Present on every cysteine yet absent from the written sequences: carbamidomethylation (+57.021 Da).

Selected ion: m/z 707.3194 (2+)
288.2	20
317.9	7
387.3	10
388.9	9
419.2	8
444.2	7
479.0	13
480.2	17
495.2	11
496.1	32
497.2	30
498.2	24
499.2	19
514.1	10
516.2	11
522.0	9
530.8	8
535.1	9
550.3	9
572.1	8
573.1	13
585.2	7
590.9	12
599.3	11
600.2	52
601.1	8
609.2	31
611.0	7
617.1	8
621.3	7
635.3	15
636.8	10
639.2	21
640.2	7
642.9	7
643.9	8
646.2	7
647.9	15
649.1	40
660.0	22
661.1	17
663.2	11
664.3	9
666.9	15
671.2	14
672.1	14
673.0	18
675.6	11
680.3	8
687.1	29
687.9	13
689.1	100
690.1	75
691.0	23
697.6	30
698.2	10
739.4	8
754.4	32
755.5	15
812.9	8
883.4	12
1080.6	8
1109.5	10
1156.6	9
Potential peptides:
#1 QEGSEEGM(+15.99)YVLR (0.99)
Mods: oxidation on M8 | Calculated mass: 1412.6242 Da | Error: +0.0 ppm | Backbone bonds with an ion: 6 of 11 | Neutral mass: 1412.624 Da
Annotated peaks:
y2 +LR	288.2
y3 +V	387.3
y4 +Y	550.3
y6 +GM(+15.99)	754.4
y7 +E	883.4
y10 +GSE	1156.6
y5-NH3	680.3
b5-NH3	514.1
precursor-H2O²⁺	698.2
y6 M+1	755.5

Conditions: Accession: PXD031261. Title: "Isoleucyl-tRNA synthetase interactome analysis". The analysed material came from Homo sapiens. Anti-Flag M2 affinity purification from transiently transfected HEK293T lysates, Flag peptide elution, SDS-PAGE, in-gel trypsin digestion; EASY-nLC 1200 with PepMap C18 column coupled to Orbitrap Fusion Lumos; SEQUEST search. Sample conditions: strain: HEK293T; material: cells; extract: anti-Flag affinity purification eluate, in-gel tryptic digest. Protease used: trypsin. Instrument: Orbitrap Fusion Lumos (fragmentation by CID). Low-resolution MS/MS; allow 0.5 m/z on fragment masses.